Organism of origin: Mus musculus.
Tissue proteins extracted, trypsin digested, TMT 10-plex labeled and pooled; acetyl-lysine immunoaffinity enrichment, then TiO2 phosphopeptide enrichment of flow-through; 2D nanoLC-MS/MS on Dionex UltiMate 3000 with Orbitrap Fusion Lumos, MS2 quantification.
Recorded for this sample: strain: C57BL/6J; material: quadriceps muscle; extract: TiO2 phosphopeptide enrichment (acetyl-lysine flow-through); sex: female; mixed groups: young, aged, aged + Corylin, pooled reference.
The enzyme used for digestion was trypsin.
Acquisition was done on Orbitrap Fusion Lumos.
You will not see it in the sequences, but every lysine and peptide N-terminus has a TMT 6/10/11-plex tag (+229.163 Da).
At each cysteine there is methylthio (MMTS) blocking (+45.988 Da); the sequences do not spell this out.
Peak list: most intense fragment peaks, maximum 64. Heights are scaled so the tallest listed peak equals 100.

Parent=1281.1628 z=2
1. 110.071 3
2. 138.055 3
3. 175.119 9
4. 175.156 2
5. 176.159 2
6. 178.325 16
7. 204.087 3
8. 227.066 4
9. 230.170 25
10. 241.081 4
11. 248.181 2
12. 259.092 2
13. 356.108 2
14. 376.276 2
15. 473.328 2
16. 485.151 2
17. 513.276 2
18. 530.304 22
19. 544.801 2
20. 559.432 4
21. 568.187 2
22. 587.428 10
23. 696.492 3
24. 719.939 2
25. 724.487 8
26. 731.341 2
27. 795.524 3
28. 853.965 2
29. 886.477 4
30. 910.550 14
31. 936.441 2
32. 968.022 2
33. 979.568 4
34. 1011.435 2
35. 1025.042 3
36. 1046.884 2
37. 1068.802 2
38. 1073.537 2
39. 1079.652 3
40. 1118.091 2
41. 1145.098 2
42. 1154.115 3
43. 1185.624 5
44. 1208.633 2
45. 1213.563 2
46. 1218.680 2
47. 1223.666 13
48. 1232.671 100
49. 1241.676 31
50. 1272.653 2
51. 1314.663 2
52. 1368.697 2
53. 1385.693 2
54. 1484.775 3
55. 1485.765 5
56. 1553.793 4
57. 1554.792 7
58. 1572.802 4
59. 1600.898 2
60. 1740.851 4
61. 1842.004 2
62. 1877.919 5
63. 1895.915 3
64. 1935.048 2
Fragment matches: y1 (175.12); y4 (530.30); y7 (886.48); y10 (1185.62); y11 (1314.66); y12 (1385.69); y13 (1484.78); b1 (587.43); b2 (724.49); b3 (795.52); b4 (910.55); b15(2+) (1073.54); y4-NH3 (513.28); y14-H3PO4 (1553.79); b5-H3PO4 (979.57); a1 (559.43); a2 (696.49); parent-NH3(2+) (1272.65); imm H (110.07); whole tag (230.17)
Best candidate: KHADS(ph)VAELGEQIDNLQR
Est. probability: 99%
Next best: none close
Modifications: phosphorylation on S5
Molecular formula: C100[13C]8H180N29[15N]2O38P
Precursor mass error: +2.3 ppm
Residues whose order the peaks leave open: L9-E11, Q12-D14, L16-Q17